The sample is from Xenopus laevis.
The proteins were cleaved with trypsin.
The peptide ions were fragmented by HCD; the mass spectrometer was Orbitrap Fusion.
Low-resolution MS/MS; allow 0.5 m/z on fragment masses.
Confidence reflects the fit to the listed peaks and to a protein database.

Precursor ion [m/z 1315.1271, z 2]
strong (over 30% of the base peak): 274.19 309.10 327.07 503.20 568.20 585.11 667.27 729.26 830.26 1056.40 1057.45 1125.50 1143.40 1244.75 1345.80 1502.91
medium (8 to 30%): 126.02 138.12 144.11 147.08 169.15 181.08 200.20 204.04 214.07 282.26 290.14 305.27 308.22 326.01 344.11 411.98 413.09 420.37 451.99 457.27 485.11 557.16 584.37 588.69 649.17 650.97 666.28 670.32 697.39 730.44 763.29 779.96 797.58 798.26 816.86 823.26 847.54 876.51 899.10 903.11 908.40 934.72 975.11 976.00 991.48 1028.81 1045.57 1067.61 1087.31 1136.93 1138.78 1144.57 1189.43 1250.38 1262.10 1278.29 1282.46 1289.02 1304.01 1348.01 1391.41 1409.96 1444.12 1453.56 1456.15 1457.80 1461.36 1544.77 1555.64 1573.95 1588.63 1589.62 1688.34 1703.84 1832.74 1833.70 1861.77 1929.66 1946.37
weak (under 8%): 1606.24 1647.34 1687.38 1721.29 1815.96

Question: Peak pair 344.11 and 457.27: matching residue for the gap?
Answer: The interval measures 113.16 and matches leucine or isoleucine (L/I), residue mass 113.08.

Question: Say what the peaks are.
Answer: 147.08 = y1 +K, 305.27 = y3 +AS, 503.20 = y5 +PT, 729.26 = y7 +PE, 830.26 = y8 +T, 1056.40 = y10 +PE, 1143.40 = y11 +S, 1244.75 = y12 +T, 1345.80 = y13 +T, 1588.63 = y16 +GAD, 1703.84 = y17 +D, 1832.74 = y18 +E, 344.11 = b3 +QSQ, 457.27 = b4 +I, 585.11 = b5 +Q, 797.58 = b7 +VI, 485.11 = y5-H2O, 1125.50 = y11-H2O, 1815.96 = y18-NH3, 326.01 = b3-H2O, 327.07 = b3-NH3, 568.20 = b5-NH3, 666.28 = b6-H2O, 667.27 = b6-NH3, 908.40 = b8-H2O, 1555.64 = b15-H2O, 557.16 = a5, 730.44 = y7 13C, 1057.45 = y10 13C, 1144.57 = y11 13C, 1589.62 = y16 13C, 1833.70 = y18 13C

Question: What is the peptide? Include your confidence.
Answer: QSQIQVIEDGADTTSPETPEPTASK - secure

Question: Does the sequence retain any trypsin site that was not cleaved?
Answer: No, none.

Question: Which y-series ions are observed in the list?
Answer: y1, y3, y5, y7, y8, y10, y11, y12, y13, y16, y17 and y18.

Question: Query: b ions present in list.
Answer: b3, b4, b5 and b7.

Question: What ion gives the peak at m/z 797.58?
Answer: m/z 797.58 is labelled b7, which refers to the first 7 residues (QSQIQVI), charge 1+.